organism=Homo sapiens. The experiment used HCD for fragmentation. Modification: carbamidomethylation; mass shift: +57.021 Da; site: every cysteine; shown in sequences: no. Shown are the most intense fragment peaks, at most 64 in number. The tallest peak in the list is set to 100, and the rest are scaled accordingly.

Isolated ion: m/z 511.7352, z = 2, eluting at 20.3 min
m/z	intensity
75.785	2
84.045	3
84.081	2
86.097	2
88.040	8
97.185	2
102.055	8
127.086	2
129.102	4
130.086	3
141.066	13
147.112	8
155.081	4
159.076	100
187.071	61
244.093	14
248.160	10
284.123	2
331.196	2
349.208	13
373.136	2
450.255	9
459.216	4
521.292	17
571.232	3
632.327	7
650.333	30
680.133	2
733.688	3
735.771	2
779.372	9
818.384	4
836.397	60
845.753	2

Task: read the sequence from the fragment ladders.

The neutral mass calculated from the precursor m/z 511.7352 and charge 2+ is 1021.456 Da.

The y ions, taken from the C-terminus, build up from water plus a proton (19.018):
y1 147.112: +128.094 = K
y2 248.160: +101.048 = T
y3 349.208: +101.048 = T
y4 450.255: +101.047 = T
y5 521.292: +71.037 = A
y6 650.333: +129.041 = E
y7 779.372: +129.039 = E
y8 836.397: +57.025 = G
Going from the last y ion to the whole peptide (MH+): 186.07 = a gap (could be W, or A + D, or E + G, in either order)

b ladder, read from the N-terminal end, beginning with a proton (1.007):
b(n) 187.071: +186.064 = a gap (could be W, or A + D, or E + G, in either order)
b(n) 244.093: +57.022 = G
b(n) 373.136: +129.043 = E

Combined: <186.064>GEEATTTK. These steps give only the mass of each gap.

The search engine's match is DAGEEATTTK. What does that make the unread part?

Gap 186.064 -> DA (186.064)
Its calculated mass is 1021.456 Da, and the precursor gives 1021.456.

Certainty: 99%
Peak annotations: a2+ 159.076, b2+ 187.071, y8+ 836.397, y6+ 650.333, y5+ 521.292, b3+ 244.093, y3+ 349.208, y2+ 248.160, y4+ 450.255, y7+ 779.372, a1+ 88.040, y1+ 147.112, immonium E 102.055, y6-H2O+ 632.327, y8-H2O+ 818.384, y1-H2O+ 129.102, immonium E-H2O 84.045, y1-NH3+ 130.086, b4+ 373.136, immonium K-NH3 84.081, y3-H2O+ 331.196